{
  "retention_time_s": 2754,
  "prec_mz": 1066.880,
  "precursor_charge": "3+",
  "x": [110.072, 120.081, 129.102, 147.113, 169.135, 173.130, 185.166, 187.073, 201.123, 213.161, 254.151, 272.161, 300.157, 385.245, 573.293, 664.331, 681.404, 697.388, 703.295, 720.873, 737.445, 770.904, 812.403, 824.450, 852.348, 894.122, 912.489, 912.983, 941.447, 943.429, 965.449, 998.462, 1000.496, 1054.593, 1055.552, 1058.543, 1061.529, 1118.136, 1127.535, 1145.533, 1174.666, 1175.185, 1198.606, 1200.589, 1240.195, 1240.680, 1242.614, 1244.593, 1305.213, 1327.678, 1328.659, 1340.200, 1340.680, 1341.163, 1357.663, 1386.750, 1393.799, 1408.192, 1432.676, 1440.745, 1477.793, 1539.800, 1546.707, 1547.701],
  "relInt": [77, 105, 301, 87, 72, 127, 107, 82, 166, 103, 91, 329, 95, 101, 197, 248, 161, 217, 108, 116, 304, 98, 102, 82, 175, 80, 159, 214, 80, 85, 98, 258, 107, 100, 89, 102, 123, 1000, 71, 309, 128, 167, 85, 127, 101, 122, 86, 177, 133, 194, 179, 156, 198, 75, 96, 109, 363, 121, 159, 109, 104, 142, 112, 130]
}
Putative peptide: SLAITGEKPWDEIVINGMVFGEDGFKMSK, probability 90%
Elemental formula: C144H224N34O44S2
Calculated mass: 3197.5777 Da
Intensity explained: 43%
Backbone bonds with an ion: 17 of 28
Organism: Methanococcus maripaludis
Stretches of unproven order: S1-L2, T5-G6, E7-D11, D23-S28
Fragment matches: 120.081 immonium F; 129.102 y1-H2O; 147.113 y1; 173.130 a2; 201.123 b2; 254.151 b3-H2O; 272.161 b3; 385.245 b4; 664.331 b12^2; 720.873 b13^2; 812.403 y7; 912.489 b17^2; 912.983 b17^2+i; 941.447 y8; 998.462 y9; 1127.535 y10-H2O; 1145.533 y10; 1198.606 b11; 1242.614 b23-H2O^2; 1244.593 y11; 1327.678 b12; 1328.659 y23^2; 1432.676 y13; 1440.745 b13; 1539.800 b14; 1546.707 y14; 1547.701 y14+i
Probable co-eluting peptide: EGIEYEMIPGITSSISVPEIFGIPVTHRK, charge 3, m/z 1067.23; its peaks: 187.073 b2; 300.157 b3; 737.445 y6; 852.348 b7; 1393.799 y12

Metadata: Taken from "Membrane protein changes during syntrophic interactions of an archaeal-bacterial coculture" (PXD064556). Species listed for the study: Nitratidesulfovibrio vulgaris str. Hildenborough and Methanococcus maripaludis S2. Sample details: treatment: monoculture; material: whole cells; medium: CCMA medium, anaerobic, 37 °C; time: stationary phase. The sample was digested using trypsin. The instrument in this experiment was Orbitrap Exploris 480; ions were fragmented by HCD.